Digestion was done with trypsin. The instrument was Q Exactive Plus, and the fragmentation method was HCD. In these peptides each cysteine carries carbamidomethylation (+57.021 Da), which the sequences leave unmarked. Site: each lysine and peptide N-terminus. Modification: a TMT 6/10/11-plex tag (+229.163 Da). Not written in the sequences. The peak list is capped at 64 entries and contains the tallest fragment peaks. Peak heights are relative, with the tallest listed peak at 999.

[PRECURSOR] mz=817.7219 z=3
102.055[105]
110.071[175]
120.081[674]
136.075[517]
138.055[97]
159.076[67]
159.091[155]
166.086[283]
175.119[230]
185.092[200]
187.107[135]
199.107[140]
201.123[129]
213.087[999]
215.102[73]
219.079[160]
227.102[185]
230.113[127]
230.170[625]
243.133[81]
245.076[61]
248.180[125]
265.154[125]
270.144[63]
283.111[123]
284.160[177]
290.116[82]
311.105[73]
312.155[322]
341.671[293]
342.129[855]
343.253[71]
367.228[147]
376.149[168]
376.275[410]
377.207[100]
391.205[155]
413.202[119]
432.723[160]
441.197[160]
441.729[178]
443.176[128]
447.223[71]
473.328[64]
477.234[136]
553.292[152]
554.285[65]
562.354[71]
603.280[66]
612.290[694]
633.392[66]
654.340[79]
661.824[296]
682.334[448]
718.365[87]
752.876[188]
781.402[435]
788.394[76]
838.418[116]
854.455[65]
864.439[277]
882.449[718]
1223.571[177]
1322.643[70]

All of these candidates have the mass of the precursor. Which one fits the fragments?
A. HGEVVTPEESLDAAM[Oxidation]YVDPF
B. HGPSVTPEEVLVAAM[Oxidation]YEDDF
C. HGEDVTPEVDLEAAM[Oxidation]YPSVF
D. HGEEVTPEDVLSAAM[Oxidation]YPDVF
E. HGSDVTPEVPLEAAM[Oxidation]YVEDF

Answer: D, HGEEVTPEDVLSAAM[Oxidation]YPDVF. Matches (b and y ions) = 4 for A, 3 for B, 4 for C, 16 for D and 3 for E.

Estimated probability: 0.99
Peak annotations:
m/z 166.086: y1
m/z 265.154: y2
m/z 477.234: y4
m/z 367.228: b1
m/z 553.292: b3
m/z 682.334: b4
m/z 341.671: b4++
m/z 781.402: b5
m/z 391.205: b5++
m/z 882.449: b6
m/z 441.729: b6++
m/z 1223.571: b9
m/z 612.290: b9++
m/z 1322.643: b10
m/z 661.824: b10++
m/z 718.365: b11++
m/z 864.439: b6-H2O
m/z 432.723: b6-H2O++
m/z 603.280: b9-H2O++
m/z 752.876: b12-H2O++
m/z 788.394: b13-H2O++
m/z 654.340: a4
m/z 854.455: a6
m/z 159.076: int(SA)
m/z 185.092: int(PD-CO)
m/z 187.107: int(DV-CO)
m/z 199.107: int(TP)
m/z 201.123: int(VT)
m/z 213.087: int(PD)
m/z 215.102: int(DV)
m/z 219.079: int(AM[Oxidation])
m/z 227.102: int(PE)
m/z 230.113: int(SAA)
m/z 245.076: int(ED)
m/z 283.111: int(M[Oxidation]Y-CO)
m/z 290.116: int(AAM[Oxidation])
m/z 311.105: int(M[Oxidation]Y)
m/z 312.155: int(PDV)
m/z 342.129: int(PED)
m/z 376.149: int(YPD)
m/z 441.197: int(PEDV)
m/z 443.176: int(TPED)
m/z 554.285: int(PEDVL)
m/z 102.055: E immonium
m/z 110.071: H immonium
m/z 120.081: F immonium
m/z 136.075: Y immonium
m/z 230.170: intact tag